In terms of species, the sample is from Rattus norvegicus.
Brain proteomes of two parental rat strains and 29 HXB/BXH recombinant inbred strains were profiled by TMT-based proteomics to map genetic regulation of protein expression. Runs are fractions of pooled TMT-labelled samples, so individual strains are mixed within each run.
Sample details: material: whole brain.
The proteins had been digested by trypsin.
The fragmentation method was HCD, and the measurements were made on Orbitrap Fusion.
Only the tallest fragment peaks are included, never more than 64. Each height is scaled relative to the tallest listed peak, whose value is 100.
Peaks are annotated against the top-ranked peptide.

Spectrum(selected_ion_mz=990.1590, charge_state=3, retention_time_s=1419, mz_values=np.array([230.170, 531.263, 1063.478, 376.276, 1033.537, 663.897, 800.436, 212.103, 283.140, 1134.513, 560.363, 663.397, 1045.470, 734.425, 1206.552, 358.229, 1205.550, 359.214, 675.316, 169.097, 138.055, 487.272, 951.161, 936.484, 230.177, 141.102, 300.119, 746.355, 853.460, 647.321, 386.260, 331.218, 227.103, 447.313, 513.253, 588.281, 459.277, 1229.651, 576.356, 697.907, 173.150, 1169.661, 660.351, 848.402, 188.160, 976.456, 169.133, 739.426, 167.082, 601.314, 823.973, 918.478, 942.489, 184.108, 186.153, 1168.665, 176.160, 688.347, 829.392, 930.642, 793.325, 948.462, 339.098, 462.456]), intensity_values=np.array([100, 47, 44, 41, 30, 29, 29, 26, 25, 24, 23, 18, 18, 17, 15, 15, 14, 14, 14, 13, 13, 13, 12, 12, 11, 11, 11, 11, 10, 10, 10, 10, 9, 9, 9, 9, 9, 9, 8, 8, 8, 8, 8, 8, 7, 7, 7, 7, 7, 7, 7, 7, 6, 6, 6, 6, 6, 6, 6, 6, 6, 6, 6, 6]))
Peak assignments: 376.276: y1+, 447.313: y2+, 576.356: y3+, 734.425: y5+, 936.484: y7+, 1033.537: y8+, 1229.651: y10+, 358.229: b1+, 487.272: b2+, 601.314: b3+, 688.347: b4+, 976.456: b7+, 1063.478: b8+, 918.478: y7-H2O+, 1045.470: b8-H2O+, 459.277: a2+, 660.351: a4+, 948.462: a7+, 283.140: internal PNA, 300.119: internal PSD, 230.170: tag ion
Likeliest peptide: [TMT6plex]-QENSSNSSPAPEPNAPVPSDGTEAK[TMT6plex] (0.99)
PTMs: a TMT 6/10/11-plex tag on the N-terminus and a TMT 6/10/11-plex tag on K25 | Molecular formula: C118[13C]8H200N32[15N]2O48 | Calculated mass: 2967.4463 Da | Error: +3.0 ppm | Backbone bonds with an ion: 13 of 24 | Precursor neutral mass: 2967.455 Da | Order not shown by the fragments: S5-S7, P9-A15, P16-V17, S19-D20, G21-T22